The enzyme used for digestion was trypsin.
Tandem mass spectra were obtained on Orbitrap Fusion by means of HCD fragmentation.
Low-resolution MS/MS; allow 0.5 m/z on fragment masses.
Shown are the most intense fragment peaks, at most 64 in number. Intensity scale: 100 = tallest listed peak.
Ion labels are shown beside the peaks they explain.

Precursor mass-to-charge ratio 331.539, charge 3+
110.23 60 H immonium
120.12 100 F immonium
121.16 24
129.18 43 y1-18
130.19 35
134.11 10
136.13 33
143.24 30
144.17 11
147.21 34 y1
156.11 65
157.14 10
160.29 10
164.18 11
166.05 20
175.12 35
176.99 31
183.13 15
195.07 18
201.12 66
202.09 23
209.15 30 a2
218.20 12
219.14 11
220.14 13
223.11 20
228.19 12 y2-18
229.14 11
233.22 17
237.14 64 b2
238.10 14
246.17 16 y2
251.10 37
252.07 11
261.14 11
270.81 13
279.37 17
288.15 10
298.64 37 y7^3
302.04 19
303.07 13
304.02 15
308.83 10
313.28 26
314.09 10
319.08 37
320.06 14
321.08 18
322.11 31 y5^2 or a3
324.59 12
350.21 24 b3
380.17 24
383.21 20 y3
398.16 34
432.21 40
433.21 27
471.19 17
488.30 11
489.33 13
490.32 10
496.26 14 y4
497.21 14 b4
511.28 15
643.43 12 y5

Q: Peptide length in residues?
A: Number of residues: 8.

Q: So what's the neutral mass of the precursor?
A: 991.595 Da, where the mass equals 3 times (m/z − 1.00728).

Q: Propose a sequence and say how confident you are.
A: VHLFLHVK, confident, 99%

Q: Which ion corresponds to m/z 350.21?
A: At m/z 350.21: b3, corresponding to the first 3 residues (VHL), charge 1+.

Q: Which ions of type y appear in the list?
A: y1, y2, y3, y4, y5 and y7.

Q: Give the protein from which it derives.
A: GTPase Era (era, A0A1P8QUH7), residues 297 to 304.

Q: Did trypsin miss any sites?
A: None.